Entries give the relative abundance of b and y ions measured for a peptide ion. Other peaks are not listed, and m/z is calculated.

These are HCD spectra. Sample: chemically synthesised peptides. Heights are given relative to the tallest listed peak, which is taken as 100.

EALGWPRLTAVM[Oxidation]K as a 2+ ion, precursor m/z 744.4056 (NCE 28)
peak 147.113 I=96 y1 | peak 201.087 I=32 b2 | peak 294.148 I=86 y2 | peak 371.193 I=22 b4 | peak 393.217 I=16 y3 | peak 557.272 I=30 b5 | peak 559.313 I=22 y9++ | peak 587.824 I=18 y10++ | peak 644.366 I=56 y11++ | peak 931.539 I=100 y8 |
peak 1095.595 I=31 b10 | peak 1174.640 I=34 y10 | peak 1194.663 I=93 b11 | peak 1341.698 I=45 b12

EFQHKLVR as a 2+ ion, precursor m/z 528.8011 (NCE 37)
peak 175.119 I=48 y1 | peak 274.187 I=21 y2 | peak 277.118 I=5 b2 | peak 326.716 I=39 y5++ | peak 387.271 I=52 y3 | peak 390.746 I=3 y6++ | peak 405.177 I=4 b3 | peak 464.280 I=14 y7++ | peak 515.366 I=92 y4 | peak 542.236 I=2 b4 |
peak 652.425 I=100 y5 | peak 670.331 I=3 b5 | peak 780.484 I=43 y6 | peak 783.415 I=3 b6 | peak 882.483 I=2 b7 | peak 927.552 I=2 y7

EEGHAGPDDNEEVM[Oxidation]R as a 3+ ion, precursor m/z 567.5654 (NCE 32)
peak 175.119 I=31 y1 | peak 211.115 I=8 y3++ | peak 259.092 I=6 b2 | peak 322.154 I=63 y2 | peak 340.158 I=3 y5++ | peak 397.179 I=1 y6++ | peak 421.223 I=100 y3 | peak 453.173 I=10 b4 | peak 454.673 I=1 b9++ | peak 511.694 I=4 b10++ |
peak 512.206 I=2 y8++ | peak 524.210 I=15 b5 | peak 550.265 I=95 y4 | peak 560.732 I=4 y9++ | peak 576.215 I=4 b11++ | peak 581.231 I=14 b6 | peak 589.243 I=2 y10++ | peak 640.737 I=1 b12++ | peak 678.284 I=2 b7 | peak 679.308 I=38 y5 |
peak 693.291 I=1 y12++ | peak 721.802 I=4 y13++ | peak 786.323 I=4 y14++ | peak 908.338 I=21 b9 | peak 1022.381 I=13 b10 | peak 1023.405 I=8 y8 | peak 1151.424 I=3 b11 | peak 1177.479 I=1 y10 | peak 1248.516 I=2 y11 | peak 1280.466 I=1 b12